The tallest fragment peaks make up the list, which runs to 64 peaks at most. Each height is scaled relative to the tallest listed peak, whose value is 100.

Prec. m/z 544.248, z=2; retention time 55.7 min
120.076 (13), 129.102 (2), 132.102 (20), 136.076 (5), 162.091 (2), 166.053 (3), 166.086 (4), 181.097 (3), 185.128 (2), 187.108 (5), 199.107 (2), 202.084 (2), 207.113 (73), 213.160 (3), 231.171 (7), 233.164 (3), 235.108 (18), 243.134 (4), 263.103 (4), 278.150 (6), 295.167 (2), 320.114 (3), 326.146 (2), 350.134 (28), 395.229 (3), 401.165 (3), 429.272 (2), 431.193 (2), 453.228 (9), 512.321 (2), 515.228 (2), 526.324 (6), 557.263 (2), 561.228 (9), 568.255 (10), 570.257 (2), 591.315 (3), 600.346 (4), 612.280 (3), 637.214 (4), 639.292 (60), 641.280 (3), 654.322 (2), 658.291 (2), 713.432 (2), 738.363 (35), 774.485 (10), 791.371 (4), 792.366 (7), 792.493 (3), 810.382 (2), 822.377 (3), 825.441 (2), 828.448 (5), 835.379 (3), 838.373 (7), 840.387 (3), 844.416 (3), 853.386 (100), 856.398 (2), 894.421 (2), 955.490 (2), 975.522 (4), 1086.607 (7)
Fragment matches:
| m/z | ion |
|---|---|
| 853.386 | y(7) |
| 207.113 | a(2) |
| 639.292 | y(5) |
| 738.363 | y(6) |
| 350.134 | b(3) |
| 235.108 | b(2) |
| 568.255 | y(4) |
| 453.228 | y(3) |
| 263.103 | int FD |
| 166.086 | y(1) |
| 791.371 | b(7) |
| 401.165 | int DVAD |
| 835.379 | y(7)-H2O |
| 431.193 | b(4)-H2O |
ID: SFDVADRMF
Match probability: 99%
Modified residues: none | Intensity explained: 63% | Cleavages seen: 7 of 8 | Organism: Homo sapiens | Precursor neutral mass: 1086.481 Da

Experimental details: Sample: Homo sapiens. Sample details: strain: C1R.B*07:02; material: B-lymphoblastoid cells; genotype: transfected with HLA-B*07:02; treatment: uninfected; extract: HLA class I peptides immunopurified with W6/32 antibody; fraction: pool 4. The spectra come from peptides that were not subjected to protease digestion. Recorded on Q Exactive.